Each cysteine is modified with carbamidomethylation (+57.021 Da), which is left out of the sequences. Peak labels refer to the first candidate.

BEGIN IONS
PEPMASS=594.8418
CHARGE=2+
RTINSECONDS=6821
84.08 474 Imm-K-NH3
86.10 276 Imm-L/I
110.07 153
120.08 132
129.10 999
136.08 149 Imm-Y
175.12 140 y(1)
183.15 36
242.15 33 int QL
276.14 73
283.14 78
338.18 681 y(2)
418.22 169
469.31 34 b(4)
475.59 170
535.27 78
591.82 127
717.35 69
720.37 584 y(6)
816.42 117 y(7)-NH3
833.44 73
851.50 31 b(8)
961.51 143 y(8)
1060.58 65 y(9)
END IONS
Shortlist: {"KVQLPGIDYR": "uncertain, 50%", "KVQLPGLDYR": "uncertain, 50%"}

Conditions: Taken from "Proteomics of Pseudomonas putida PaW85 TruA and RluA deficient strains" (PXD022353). The origin of the sample is Pseudomonas putida KT2440. Sample conditions: strain: PaW85 (KT2440 isogenic); material: whole cells; genotype: truA deletion; medium: M9 glucose + casamino acids; time: mid-log phase. The proteins were cleaved with trypsin. Spectra were acquired on LTQ Orbitrap XL.